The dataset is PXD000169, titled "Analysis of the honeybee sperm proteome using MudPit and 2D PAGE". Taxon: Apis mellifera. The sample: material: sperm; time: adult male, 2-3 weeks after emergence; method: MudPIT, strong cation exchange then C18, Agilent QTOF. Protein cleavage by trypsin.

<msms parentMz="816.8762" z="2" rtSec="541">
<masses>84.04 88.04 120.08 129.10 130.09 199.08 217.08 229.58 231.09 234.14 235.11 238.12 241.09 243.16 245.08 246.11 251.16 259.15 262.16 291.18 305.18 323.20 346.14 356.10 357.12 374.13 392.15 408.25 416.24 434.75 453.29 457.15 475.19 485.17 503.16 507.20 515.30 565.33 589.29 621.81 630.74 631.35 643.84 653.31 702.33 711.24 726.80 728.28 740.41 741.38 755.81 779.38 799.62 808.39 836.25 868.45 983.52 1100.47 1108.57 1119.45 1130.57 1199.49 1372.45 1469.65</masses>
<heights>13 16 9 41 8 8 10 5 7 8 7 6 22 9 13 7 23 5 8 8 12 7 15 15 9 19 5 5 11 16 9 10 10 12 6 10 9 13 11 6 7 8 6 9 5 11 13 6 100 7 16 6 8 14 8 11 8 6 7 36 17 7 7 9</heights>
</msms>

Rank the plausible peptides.
EEDEFDKPQVPGSR - 0.99

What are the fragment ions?
y4: 416.24
y5: 515.30
y7: 740.41
y8(2+): 434.75
y9: 983.52
y10: 1130.57
b3: 374.13
b4: 503.16
y11-NH3(2+): 621.81
b2-H2O: 241.09
b3-H2O: 356.10
b4-H2O: 485.17
b9-H2O: 1100.47
b10-H2O: 1199.49
a2: 231.09
a3: 346.14
p-NH3(2+): 808.39
int. DEF: 392.15
int. KPQV: 453.29
immonium E-H2O: 84.04
immonium D: 88.04
immonium F: 120.08

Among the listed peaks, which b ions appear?
b3 and b4.

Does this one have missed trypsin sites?
It has none.